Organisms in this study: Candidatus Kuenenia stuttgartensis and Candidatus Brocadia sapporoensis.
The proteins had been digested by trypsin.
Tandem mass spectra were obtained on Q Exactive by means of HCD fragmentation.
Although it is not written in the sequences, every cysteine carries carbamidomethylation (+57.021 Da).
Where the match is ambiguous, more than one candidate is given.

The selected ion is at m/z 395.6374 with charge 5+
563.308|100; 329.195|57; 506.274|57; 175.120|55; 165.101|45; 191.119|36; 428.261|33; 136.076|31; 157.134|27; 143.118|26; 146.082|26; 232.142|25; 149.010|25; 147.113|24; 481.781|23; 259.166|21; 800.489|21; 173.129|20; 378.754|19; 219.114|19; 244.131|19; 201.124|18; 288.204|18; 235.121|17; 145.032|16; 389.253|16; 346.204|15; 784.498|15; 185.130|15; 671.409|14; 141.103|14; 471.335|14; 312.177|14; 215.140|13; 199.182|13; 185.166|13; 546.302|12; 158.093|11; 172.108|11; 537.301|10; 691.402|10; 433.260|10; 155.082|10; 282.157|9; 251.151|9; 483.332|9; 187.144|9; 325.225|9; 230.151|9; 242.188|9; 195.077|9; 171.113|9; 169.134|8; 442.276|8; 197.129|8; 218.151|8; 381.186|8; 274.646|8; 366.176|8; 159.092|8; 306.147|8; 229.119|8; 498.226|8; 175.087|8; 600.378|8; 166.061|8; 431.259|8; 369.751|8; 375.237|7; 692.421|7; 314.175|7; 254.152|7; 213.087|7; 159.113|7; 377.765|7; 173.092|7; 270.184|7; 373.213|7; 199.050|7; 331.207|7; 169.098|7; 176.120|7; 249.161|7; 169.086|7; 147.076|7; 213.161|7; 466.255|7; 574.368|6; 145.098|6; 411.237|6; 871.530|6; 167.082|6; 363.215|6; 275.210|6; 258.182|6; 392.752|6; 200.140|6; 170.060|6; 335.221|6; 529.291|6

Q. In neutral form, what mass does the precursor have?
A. 1973.151 Da. Working: subtract the proton mass 1.00728 from the m/z, then multiply by 5.

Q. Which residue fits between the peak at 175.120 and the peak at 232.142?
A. The spacing comes out at 57.022. That corresponds to glycine (G), residue mass 57.021.

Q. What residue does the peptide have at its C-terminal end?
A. R, that is, arginine.

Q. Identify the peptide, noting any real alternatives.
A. TKKLEAIVETGIKPHPGR [99%]

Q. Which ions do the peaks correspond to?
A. 158.093 [y1-NH3], 165.101 [y3++], 171.113 [b3-NH3++], 175.120 [y1], 230.151 [b2], 232.142 [y2], 282.157 [y5++], 314.175 [int LEA], 329.195 [y3], 346.204 [y6++], 363.215 [int KPH], 392.752 [b7++], 431.259 [y8++], 466.255 [y4], 471.335 [b4], 481.781 [y9++], 537.301 [y10-H2O++], 546.302 [y10++], 563.308 [y5], 600.378 [b5], 671.409 [b6], 691.402 [y6], 784.498 [b7]